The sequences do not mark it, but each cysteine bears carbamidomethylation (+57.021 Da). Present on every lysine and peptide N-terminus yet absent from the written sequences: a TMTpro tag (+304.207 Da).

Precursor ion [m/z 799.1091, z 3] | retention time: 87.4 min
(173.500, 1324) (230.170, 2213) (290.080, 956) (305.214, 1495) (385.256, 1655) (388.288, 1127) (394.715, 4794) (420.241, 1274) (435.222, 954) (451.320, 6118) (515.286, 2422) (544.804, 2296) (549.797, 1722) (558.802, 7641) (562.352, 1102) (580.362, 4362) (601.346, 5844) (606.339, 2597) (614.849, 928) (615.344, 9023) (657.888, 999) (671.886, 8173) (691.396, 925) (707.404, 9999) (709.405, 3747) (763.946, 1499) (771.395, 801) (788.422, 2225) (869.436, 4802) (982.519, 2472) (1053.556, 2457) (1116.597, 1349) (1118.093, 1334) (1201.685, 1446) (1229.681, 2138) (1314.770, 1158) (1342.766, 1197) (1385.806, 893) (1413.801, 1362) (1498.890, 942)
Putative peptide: DRPDLQSIIALCEEK
Reliability: 0.99
Theoretical neutral mass: 2394.3074 Da
Share of listed intensity explained: 83%
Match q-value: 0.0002
Neutral mass: 2394.305 Da
Order taken from the database: R2-D4, L5-Q6
Peak annotations:
| m/z | ion |
|---|---|
| 290.080 | internal CE |
| 305.214 | intact tag |
| 394.715 | b(4)^2 |
| 420.241 | b(1) |
| 435.222 | y(4)^2 |
| 451.320 | y(1) |
| 515.286 | b(6)^2 |
| 549.797 | b(7)-H2O^2 |
| 558.802 | b(7)^2 |
| 562.352 | y(2)-H2O |
| 580.362 | y(2) |
| 606.339 | b(8)-H2O^2 |
| 615.344 | b(8)^2 |
| 671.886 | b(9)^2 |
| 691.396 | y(3)-H2O |
| 707.404 | b(10)^2 |
| 709.405 | y(3) |
| 763.946 | b(11)^2 |
| 771.395 | b(4)-NH3 |
| 788.422 | b(4) |
| 869.436 | y(4) |
| 982.519 | y(5) |
| 1053.556 | y(6) |
| 1116.597 | b(7) |
| 1201.685 | a(8) |
| 1229.681 | b(8) |
| 1314.770 | a(9) |
| 1342.766 | b(9) |
| 1385.806 | a(10) |
| 1413.801 | b(10) |

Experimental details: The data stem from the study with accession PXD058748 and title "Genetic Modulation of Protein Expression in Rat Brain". Taxonomy: Rattus norvegicus. The sample: material: whole brain. The peptides result from digestion with trypsin. Spectra were recorded on Orbitrap Fusion using HCD fragmentation.